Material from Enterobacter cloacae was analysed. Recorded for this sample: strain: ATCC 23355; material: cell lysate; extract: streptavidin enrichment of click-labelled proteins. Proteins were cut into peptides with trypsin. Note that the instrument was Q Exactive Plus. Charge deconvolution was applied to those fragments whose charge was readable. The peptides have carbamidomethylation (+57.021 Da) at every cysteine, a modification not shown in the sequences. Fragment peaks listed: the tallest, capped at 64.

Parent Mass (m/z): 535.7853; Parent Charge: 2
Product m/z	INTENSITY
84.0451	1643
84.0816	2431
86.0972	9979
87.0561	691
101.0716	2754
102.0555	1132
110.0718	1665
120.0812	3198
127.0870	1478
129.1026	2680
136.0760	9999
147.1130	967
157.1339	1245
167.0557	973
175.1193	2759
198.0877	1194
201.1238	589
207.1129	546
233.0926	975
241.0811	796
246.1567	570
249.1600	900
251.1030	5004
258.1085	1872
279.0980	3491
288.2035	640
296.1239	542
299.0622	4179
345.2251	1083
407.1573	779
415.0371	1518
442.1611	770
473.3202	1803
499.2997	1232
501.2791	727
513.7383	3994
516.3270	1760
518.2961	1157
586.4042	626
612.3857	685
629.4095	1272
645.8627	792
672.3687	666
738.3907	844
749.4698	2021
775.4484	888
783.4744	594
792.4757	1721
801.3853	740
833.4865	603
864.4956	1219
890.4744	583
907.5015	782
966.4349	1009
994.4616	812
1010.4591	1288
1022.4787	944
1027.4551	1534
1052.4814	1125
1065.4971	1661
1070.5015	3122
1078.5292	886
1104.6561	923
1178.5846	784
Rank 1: YDYIK[+43.0058]VAR 0.90
Mods: carbamylation on K5
Calculated mass: 1069.5556 Da
Explained intensity: 39%
Neutral mass: 1069.556 Da
Residues the ladder does not order: none
Explained peaks: {"Imm-L/I": 86.0972, "Imm-Y": 136.0760, "y(1)": 175.1193, "y(2)": 246.1567, "a(2)": 251.1030, "b(2)": 279.0980, "y(3)": 345.2251, "b(3)": 442.1611, "y(4)-NH3": 499.2997, "y(4)": 516.3270, "y(5)-NH3": 612.3857, "y(5)": 629.4095, "y(6)-NH3": 775.4484, "y(6)": 792.4757, "y(7)-NH3": 890.4744, "y(7)": 907.5015}